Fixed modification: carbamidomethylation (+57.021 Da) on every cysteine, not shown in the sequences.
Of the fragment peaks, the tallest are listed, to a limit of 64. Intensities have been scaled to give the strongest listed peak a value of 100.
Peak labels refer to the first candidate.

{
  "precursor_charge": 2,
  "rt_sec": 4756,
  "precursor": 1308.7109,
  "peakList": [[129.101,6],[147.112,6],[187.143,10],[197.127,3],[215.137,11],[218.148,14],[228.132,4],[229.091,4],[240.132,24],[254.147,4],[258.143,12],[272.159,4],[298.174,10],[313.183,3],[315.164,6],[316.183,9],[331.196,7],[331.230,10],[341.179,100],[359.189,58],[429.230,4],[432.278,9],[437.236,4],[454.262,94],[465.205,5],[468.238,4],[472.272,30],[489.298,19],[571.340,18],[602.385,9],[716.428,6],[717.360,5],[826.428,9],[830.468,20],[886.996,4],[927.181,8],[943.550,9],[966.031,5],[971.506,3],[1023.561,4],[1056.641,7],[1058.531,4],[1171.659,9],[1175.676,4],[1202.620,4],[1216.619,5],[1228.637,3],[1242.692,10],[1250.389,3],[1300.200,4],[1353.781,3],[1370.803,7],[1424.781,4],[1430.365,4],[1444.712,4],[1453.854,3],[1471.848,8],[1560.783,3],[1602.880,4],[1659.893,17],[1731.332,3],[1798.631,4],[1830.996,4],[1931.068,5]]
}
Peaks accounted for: y1 (147.112), y2 (218.148), y3 (331.230), y4 (432.278), y5 (489.298), y6 (602.385), y7 (716.428), y8 (830.468), y9 (943.550), y10 (1056.641), y11 (1171.659), y12 (1242.692), y13 (1370.803), y14 (1471.848), y15 (1602.880), y16 (1659.893), y17^2 (886.996), y19 (1931.068), y19^2 (966.031), b2 (258.143), b3 (359.189), b4 (472.272), b5 (571.340), b15 (1560.783), y1-18 (129.101), y13-17 (1353.781), b2-18 (240.132), b3-18 (341.179), b4-18 (454.262), b8-18 (826.428), a3 (331.196), prec-17^2 (1300.200), internal LT-28 (187.143), internal LT-18 (197.127), internal LT (215.137), internal IN (228.132), internal NN (229.091), internal TGI-18 (254.147), internal TGI (272.159), internal KAD (315.164), internal TLVD (429.230)
Proposed sequence: (+43.01)-TLTLVDTGIGMTKADLINNLGTIAK (confidence 45%); else (+43.01)-TLTIVDTGIGMTKADLINNLGTIAK (confidence 45%)
Mass alone cannot separate the I and L versions.
Measured neutral mass: 2615.407 Da

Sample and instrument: Organism of origin: Homo sapiens. Experimental condition: clinical group: histologically normal; time: fetal; material: ovary; extract: basic reversed-phase peptide fractionation; method: basic reversed-phase fractionation, LTQ Orbitrap Elite; fraction: 02. Proteins were cut into peptides with trypsin. The method of fragmentation was HCD.